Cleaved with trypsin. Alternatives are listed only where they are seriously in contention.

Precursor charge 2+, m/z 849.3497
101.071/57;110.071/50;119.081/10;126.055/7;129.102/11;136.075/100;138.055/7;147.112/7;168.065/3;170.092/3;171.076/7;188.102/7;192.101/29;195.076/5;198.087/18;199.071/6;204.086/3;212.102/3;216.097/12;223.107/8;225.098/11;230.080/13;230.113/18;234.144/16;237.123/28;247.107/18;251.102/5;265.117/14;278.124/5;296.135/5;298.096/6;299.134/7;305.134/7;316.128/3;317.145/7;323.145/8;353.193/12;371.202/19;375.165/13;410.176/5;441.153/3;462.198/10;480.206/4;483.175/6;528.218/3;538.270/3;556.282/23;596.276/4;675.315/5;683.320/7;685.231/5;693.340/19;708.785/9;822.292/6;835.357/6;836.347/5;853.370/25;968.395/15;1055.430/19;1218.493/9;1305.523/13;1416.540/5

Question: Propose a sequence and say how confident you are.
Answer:
  YTQSYSN[Deamidated]C[Carbamidomethyl]HGQHSK (secure, 99%)

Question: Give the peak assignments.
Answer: 147.112 (y_1), 234.144 (y_2), 371.202 (y_3), 556.282 (y_5), 693.340 (y_6), 853.370 (y_7), 968.395 (y_8), 1055.430 (y_9), 528.218 (y_9 2+), 1218.493 (y_10), 1305.523 (y_11), 265.117 (b_2), 480.206 (b_4), 129.102 (y_1-H2O), 353.193 (y_3-H2O), 538.270 (y_5-H2O), 835.357 (y_7-H2O), 836.347 (y_7-NH3), 708.785 (y_12-NH3 2+), 247.107 (b_2-H2O), 375.165 (b_3-H2O), 462.198 (b_4-H2O), 237.123 (a_2), 188.102 (internal QS-CO), 198.087 (internal QS-H2O), 212.102 (internal TQ-H2O), 216.097 (internal QS), 223.107 (internal SY-CO), 225.098 (internal HS), 230.113 (internal TQ), 251.102 (internal SY), 298.096 (internal C[Carbamidomethyl]H), 299.134 (internal TQS-H2O), 317.145 (internal TQS), 323.145 (internal HGQ), 410.176 (internal GQHS), 483.175 (internal C[Carbamidomethyl]HGQ), 101.071 (imm Q), 110.071 (imm H), 136.075 (imm Y)